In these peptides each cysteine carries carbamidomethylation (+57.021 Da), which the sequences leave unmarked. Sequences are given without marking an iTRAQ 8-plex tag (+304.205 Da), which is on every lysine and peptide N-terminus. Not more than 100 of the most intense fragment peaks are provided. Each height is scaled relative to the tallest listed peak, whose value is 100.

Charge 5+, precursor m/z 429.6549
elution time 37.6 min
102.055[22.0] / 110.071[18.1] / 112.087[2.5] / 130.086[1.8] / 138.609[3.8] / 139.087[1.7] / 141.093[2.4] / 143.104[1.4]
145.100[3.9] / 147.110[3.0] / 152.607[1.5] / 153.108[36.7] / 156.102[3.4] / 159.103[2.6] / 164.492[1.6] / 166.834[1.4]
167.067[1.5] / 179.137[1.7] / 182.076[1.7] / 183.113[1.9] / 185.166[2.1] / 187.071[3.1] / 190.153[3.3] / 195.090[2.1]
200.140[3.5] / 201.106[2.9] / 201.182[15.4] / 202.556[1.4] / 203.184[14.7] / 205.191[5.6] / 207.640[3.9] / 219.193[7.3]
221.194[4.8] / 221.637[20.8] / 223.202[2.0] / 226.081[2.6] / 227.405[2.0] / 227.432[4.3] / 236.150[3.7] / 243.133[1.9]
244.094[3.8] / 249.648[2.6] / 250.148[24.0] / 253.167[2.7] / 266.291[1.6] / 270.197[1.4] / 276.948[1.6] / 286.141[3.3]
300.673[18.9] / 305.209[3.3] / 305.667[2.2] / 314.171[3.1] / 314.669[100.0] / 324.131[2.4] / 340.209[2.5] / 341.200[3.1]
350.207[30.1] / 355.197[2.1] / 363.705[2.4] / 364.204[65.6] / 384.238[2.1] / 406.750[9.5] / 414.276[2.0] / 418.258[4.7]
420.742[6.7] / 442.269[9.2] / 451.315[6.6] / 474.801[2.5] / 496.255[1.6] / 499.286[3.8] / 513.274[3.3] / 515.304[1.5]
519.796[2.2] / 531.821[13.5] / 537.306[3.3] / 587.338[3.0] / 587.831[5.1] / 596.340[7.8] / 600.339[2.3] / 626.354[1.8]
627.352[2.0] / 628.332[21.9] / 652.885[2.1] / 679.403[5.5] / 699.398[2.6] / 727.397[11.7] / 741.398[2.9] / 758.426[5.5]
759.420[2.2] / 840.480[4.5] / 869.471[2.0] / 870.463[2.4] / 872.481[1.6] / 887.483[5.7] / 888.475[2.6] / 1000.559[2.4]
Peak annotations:
mz,ion
102.055,immonium E
110.071,immonium H
112.087,immonium R-NH3
187.071,int GE
221.637,b1²⁺
243.133,int LE
250.148,b2²⁺
305.209,whole tag
305.667,b3-H2O²⁺
314.669,b3²⁺
340.209,y3²⁺
355.197,b4-H2O²⁺
364.204,b4²⁺
414.276,a1
418.258,y4²⁺
420.742,b5²⁺
442.269,b1
451.315,y1
474.801,y5²⁺
499.286,b2
513.274,int ENIR
531.821,y6²⁺
587.338,y7-H2O²⁺
587.831,y7-NH3²⁺
596.340,y7²⁺
600.339,a3
628.332,b3
652.885,y8²⁺
679.403,y3
727.397,b4
840.480,b5
Top candidate: HGEVILENIRPMK
Assignment confidence: very high, 99%
Other candidates: none close
PTMs: only the fixed ones | Elemental formula: C81[13C]14H162N26[15N]2O25S | Monoisotopic mass: 2143.2397 Da | Error: -0.7 ppm | Matched intensity: 57% | Taxon: Capra hircus | Residues whose order the peaks leave open: P11-M12

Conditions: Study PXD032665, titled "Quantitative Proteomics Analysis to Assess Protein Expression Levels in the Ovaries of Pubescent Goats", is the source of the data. Species sampled: Capra hircus. The proteins had been digested by trypsin. Measured on Q Exactive HF.